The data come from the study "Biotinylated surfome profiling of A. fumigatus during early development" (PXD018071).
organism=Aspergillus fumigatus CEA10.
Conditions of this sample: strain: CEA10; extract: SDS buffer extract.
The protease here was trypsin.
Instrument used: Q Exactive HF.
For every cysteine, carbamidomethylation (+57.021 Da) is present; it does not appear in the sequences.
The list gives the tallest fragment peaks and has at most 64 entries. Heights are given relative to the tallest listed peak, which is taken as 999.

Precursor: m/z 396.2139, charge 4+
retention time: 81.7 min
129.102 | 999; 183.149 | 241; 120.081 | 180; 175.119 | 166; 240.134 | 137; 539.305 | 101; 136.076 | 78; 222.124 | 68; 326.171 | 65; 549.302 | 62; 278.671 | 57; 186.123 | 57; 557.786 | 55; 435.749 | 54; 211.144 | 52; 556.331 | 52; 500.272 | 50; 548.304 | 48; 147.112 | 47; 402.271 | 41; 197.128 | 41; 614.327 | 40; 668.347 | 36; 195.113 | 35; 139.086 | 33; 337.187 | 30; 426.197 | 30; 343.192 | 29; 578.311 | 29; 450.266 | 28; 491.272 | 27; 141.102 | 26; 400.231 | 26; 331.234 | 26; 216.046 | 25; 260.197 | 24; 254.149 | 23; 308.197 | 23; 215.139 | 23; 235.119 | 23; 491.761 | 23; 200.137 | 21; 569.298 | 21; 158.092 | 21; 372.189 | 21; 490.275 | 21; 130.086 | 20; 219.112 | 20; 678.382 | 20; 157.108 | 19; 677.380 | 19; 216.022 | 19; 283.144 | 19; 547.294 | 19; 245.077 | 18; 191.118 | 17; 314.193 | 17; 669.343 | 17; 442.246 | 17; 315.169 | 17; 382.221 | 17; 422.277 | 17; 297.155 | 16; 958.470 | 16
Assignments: y1 +R (175.119) | y4 +PQR (556.331) | y4²⁺ (278.671) | y5²⁺ +E (343.192) | y7²⁺ +GK (435.749) | y8²⁺ +E (500.272) | y9²⁺ +D (557.786) | y9³⁺ (372.189) | y10²⁺ +L (614.327) | y1-H2O (157.108) | y1-NH3 (158.092) | y2-NH3 (314.193) | y4-NH3 (539.305) | y5-NH3 (668.347) | y8-H2O²⁺ (491.272) | y8-NH3²⁺ (491.761) | b2-H2O (240.134) | b3-H2O (337.187) | b4-H2O (450.266) | int EGK-H2O (297.155) | int EGK (315.169) | int PLD (326.171) | int PQR (382.221)
Candidate: EKPLDEGKEPQRR - 99%
Precursor mass error: -0.4 ppm | Share of listed intensity explained: 30% | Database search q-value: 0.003 | Source protein: Hyaluronan/mRNA-binding protein domain-containing protein (KXV57_006354, A0A229WMU7) | Location: 84-96 | Organism: Aspergillus fumigatus | Stretches of unproven order: E1-P3, G7-K8, P10-R12